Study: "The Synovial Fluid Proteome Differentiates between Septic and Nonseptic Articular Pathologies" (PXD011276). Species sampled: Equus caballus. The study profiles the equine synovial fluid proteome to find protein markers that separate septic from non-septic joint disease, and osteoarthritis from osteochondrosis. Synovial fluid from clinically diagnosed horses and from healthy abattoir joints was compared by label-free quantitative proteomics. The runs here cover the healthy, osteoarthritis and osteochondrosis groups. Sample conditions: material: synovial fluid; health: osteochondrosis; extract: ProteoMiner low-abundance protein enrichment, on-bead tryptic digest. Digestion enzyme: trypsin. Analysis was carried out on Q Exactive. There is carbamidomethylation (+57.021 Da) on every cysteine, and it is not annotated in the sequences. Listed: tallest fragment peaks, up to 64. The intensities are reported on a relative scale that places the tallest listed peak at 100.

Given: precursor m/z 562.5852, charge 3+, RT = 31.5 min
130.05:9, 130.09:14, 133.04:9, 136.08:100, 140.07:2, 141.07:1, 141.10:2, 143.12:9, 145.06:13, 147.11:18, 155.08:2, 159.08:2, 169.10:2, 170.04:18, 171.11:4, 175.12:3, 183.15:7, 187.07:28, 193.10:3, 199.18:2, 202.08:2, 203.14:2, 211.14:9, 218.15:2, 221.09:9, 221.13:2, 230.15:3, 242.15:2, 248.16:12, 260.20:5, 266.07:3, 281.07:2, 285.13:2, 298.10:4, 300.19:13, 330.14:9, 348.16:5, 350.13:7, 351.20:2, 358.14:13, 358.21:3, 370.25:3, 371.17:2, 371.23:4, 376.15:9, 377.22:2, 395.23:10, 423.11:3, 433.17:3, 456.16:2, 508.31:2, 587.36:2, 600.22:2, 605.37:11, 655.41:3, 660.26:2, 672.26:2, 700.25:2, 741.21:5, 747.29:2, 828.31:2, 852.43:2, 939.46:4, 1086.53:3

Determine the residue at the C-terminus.
Lysine, K.

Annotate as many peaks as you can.
y1-NH3+	130.09
immonium C(cam)	133.04
b2+	145.06
y1+	147.11
b3+	202.08
y2-H2O+	230.15
y2+	248.16
internal PLF	358.21
internal CPL	371.17
y3-H2O+	377.22
y3+	395.23
internal GTCH	456.16
y4+	508.31
y5-H2O+	587.36
b6+	600.22
y5+	605.37
b7+	747.29
y7+	852.43
y8+	939.46
y9+	1086.53

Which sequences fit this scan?
SGGTCHFSSCPLFTK (0.99)

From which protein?
Beta-defensin 1 (A0A9E8JWP9), residues 40 to 54; it is shared, with other genes numbering 1.